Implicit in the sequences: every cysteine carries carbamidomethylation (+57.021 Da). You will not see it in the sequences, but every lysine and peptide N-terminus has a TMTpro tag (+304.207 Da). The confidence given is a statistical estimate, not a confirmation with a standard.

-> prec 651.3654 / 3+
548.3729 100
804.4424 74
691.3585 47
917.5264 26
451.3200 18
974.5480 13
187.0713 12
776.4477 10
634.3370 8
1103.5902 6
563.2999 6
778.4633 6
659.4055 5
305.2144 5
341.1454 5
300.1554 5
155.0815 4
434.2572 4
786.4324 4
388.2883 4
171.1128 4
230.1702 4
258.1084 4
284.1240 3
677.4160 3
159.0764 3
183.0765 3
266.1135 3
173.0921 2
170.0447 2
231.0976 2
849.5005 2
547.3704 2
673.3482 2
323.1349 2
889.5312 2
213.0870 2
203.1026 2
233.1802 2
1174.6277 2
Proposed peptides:
1) EEAGLLGEATEPK - high
Mods: only the fixed ones
Elemental formula: C73[13C]14H144N16[15N]4O29
Monoisotopic mass: 1951.0759 Da
Error: -0.8 ppm
Intensity explained: 93%
From protein: Microtubule-associated protein (MAP4, A0A9F5IVT9)
Location: 2014-2026
Organism: Python bivittatus
Order taken from the database: none
Peak annotations:
548.37,y2
804.44,b5
691.36,b4
917.53,b6
451.32,y1
974.55,b7
187.07,int(GE)
776.45,a5
634.34,b3
1103.59,b8
563.30,b2
778.46,y4
659.41,y3-H2O
305.21,intact tag
300.16,int(LGE)
155.08,int(AT-H2O)
434.26,b1
786.43,b5-H2O
171.11,int(GL)
258.11,int(EAG)
677.42,y3
159.08,int(GE-CO)
173.09,int(AT)
231.10,int(TE)
849.50,y5
673.35,b4-H2O
889.53,a6
213.09,int(TE-H2O)
203.10,int(TE-CO)
1174.63,b9

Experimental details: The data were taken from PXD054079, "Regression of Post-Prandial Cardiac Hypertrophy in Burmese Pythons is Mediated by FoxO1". organism=Python bivittatus. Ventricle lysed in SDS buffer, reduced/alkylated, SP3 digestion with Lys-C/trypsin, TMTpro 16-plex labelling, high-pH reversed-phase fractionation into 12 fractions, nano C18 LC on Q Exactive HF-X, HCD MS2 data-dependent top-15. Experimental condition: material: heart ventricle tissue; mixed: pooled feeding timepoints (TMT multiplex). Peptides were produced with trypsin as the protease. Acquisition was done on Q Exactive HF-X. The peak lists were processed by MaxQuant, which moves fragments of known charge to their 1+ m/z.